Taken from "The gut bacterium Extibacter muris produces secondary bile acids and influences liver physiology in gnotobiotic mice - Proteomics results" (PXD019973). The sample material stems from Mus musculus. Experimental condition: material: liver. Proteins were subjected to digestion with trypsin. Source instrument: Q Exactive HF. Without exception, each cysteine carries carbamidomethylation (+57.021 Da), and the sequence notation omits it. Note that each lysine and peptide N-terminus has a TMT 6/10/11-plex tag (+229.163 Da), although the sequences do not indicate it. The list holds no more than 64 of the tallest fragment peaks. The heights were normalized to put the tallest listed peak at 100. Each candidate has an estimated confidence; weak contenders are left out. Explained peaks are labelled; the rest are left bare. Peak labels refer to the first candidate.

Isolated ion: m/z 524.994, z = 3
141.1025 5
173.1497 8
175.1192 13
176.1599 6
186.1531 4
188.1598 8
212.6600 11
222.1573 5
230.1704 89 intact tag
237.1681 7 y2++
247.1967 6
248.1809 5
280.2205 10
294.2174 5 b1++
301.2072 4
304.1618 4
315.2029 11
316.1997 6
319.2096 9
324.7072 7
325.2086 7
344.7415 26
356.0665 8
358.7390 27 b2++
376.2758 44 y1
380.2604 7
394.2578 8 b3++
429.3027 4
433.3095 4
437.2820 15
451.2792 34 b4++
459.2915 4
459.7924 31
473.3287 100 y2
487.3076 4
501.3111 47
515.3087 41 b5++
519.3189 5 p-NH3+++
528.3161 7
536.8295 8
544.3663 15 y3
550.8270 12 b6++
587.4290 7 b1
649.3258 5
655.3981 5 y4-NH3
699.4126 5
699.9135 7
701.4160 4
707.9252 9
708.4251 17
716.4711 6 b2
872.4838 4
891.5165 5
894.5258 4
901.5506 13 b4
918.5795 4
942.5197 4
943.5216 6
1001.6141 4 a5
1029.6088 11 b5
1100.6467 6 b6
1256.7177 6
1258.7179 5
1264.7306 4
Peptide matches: {"KEANQAPK": "99%"}
Mods: only the fixed ones
Elemental formula: C61[13C]12H124N15[15N]3O19
Matched intensity: 53%
Bond coverage: 7 of 7
Precursor neutral mass: 1571.960 Da
Residues whose order the peaks leave open: none